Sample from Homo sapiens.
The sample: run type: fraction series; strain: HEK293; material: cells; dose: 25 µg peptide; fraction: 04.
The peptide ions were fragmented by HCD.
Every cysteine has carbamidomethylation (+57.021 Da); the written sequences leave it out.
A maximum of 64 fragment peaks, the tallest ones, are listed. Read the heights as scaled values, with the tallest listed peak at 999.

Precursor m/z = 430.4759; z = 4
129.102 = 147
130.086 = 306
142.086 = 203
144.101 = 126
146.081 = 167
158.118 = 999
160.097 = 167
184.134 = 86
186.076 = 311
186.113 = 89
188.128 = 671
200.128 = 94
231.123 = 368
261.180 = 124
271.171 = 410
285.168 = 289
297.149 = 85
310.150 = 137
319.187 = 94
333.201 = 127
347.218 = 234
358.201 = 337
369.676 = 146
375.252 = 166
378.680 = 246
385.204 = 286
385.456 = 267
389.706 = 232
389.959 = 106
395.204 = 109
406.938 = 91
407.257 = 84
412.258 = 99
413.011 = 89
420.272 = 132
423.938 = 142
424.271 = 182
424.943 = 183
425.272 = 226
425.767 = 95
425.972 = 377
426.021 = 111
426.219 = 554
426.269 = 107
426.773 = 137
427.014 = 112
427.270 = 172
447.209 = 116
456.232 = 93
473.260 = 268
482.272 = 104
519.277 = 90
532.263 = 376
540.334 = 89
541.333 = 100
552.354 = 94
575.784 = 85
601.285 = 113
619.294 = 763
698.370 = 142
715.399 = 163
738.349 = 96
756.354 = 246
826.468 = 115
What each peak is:
* 285.168 = b4++
* 310.150 = y5++
* 369.676 = y6-H2O++
* 378.680 = y6++
* 395.204 = y3
* 425.972 = prec-H2O++++
* 426.219 = prec-NH3++++
* 447.209 = y7++
* 473.260 = b7-H2O++
* 482.272 = b7++
* 532.263 = y4
* 575.784 = y9++
* 601.285 = y5-H2O
* 619.294 = y5
* 698.370 = b5
* 738.349 = y6-H2O
* 756.354 = y6
* 826.468 = b6
Sequence: RKFHEKHHSHRGY (0.99)
Chemical formula: C76H111N29O18; Error: +4.8 ppm; Explained intensity: 33%; Bonds covered: 7 of 12; Observed mass: 1717.874 Da